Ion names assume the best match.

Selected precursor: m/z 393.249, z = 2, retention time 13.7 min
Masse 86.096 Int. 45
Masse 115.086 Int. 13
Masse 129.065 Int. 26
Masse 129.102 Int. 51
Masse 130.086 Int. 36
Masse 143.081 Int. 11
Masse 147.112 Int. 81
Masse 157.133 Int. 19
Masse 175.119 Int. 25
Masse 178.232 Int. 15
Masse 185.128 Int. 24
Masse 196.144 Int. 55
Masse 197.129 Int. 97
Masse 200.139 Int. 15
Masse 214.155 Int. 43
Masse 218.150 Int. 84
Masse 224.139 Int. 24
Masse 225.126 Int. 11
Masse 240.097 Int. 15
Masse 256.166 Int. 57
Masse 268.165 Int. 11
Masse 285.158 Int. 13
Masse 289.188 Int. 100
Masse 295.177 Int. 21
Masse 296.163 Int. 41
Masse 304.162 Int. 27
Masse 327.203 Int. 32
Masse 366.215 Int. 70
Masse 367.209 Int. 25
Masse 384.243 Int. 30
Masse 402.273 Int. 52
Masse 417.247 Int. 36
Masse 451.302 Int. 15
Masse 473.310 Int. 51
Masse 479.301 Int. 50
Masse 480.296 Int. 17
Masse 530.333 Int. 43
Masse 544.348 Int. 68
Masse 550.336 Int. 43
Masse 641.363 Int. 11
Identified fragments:
86.096 → immonium L/I
115.086 → internal-AA-CO
129.102 → y1-H2O
130.086 → y1-NH3
143.081 → internal-AA
147.112 → y1
157.133 → internal-LA-CO
185.128 → internal-LA
200.139 → y2-H2O
214.155 → a2
218.150 → y2
224.139 → b2-H2O
225.126 → b2-NH3
256.166 → internal-LAA
289.188 → y3
295.177 → b3-H2O
296.163 → b3-NH3
327.203 → internal-AAIA
366.215 → b4-H2O
384.243 → parent-H2O²⁺
402.273 → y4
473.310 → y5
479.301 → b5-H2O
544.348 → y6
550.336 → b6-H2O
Top candidate: QLAAIAAK
Est. probability: 0.99
Close rivals: n/a
Chemical formula: C35H64N10O10 | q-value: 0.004 | Measured neutral mass: 784.483 Da | Order not shown by the fragments: Q1-L2

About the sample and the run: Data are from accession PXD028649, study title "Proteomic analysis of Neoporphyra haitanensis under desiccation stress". Organism: Pyropia haitanensis. Recorded for this sample: material: thalli; treatment: desiccation to 5% relative water content. Peptides were produced with trypsin as the protease. Fragmentation was carried out by HCD, with Orbitrap Fusion Lumos as the instrument.